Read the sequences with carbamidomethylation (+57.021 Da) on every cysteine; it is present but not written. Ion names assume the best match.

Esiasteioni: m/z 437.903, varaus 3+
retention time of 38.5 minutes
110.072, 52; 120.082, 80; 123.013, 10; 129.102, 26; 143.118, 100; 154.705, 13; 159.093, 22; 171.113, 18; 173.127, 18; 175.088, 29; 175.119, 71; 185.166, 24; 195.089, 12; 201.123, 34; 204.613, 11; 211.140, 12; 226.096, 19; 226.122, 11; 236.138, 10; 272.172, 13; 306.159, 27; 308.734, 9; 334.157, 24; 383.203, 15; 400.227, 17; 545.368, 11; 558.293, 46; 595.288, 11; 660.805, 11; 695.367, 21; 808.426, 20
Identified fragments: 175.12 is y1, 400.23 is y4, 558.29 is y6, 695.37 is y7, 808.43 is y8, 171.11 is b2, 383.20 is y4-NH3, 143.12 is a2, 110.07 is immonium H, 120.08 is immonium F, 159.09 is immonium W
Leading candidate: AVFWLHGTPGAR
Chance of being right: 99%
Competing matches: nothing close
PTMs: none; Molecular formula: C62H90N18O14; Intensity explained: 58%; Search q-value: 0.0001; Protein: Alpha/beta fold family hydrolase (pip_2, A0A045I225); Protein's organism: Mycobacterium tuberculosis; Neutral mass: 1310.687 Da

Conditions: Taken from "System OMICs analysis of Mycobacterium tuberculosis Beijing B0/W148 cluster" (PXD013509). Source species: Mycobacterium tuberculosis. Digestion: trypsin. Acquisition instrument: Q Exactive.